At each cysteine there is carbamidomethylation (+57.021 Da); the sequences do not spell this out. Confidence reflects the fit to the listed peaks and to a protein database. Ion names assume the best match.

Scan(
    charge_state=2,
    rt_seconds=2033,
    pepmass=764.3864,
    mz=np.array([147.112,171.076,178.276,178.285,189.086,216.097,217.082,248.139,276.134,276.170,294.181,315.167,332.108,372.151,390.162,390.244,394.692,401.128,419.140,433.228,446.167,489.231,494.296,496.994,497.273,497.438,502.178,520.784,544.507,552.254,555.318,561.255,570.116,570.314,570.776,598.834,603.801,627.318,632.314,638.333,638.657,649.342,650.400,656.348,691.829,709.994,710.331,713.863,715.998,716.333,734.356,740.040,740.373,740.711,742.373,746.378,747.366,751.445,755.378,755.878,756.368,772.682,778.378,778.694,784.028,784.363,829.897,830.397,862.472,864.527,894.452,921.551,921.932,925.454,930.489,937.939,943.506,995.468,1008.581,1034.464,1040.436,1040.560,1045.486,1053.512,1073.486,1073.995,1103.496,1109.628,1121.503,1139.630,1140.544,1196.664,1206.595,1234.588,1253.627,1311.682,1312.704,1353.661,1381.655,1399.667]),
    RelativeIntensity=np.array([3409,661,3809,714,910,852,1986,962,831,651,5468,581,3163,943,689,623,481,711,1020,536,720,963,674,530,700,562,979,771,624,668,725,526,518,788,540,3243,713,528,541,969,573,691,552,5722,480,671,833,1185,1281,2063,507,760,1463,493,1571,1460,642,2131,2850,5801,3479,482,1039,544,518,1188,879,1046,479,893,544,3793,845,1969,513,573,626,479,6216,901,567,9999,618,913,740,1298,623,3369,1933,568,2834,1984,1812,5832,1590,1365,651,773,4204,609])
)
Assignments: [(147.11, "y1 +K"), (294.18, "y2 +F"), (494.30, "y4 +SI"), (650.40, "y5 +R"), (751.45, "y6 +T"), (864.53, "y7 +L"), (921.55, "y8 +G"), (1008.58, "y9 +S"), (1109.63, "y10 +T"), (555.32, "y10^2+"), (1196.66, "y11 +S"), (598.83, "y11^2+"), (1311.68, "y12 +D"), (656.35, "y12^2+"), (713.86, "y13^2+ +D"), (217.08, "b2 +TD"), (332.11, "b3 +D"), (419.14, "b4 +S"), (1034.46, "b10"), (1121.50, "b11 +S"), (561.26, "b11^2+"), (1234.59, "b12 +I"), (1381.66, "b13 +F"), (276.17, "y2-H2O"), (401.13, "b4-H2O"), (502.18, "b5-H2O"), (1103.50, "b11-H2O"), (552.25, "b11-H2O^2+"), (189.09, "a2"), (1206.60, "a12"), (1353.66, "a13"), (755.38, "prec-H2O^2+"), (755.88, "prec-NH3^2+")]
Potential peptides:
1) TDDSTSGLTRSIFK 0.99
Modified residues: none
Formula: C64H106N18O25
Calculated monoisotopic mass: 1526.7577 Da
Mass error: +0.4 ppm
Explained intensity: 52%
From protein: Claspin (CLSPN, Q9HAW4)
Location: 1322-1335
Order taken from the database: none

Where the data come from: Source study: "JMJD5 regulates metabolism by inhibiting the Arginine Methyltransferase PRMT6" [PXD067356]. Species in the dataset: Homo sapiens and Mus musculus. Recorded for this sample: genotype: JMJD5 wild type. Proteolytic enzyme: trypsin. MS instrument: Orbitrap Fusion Lumos | fragmentation: HCD.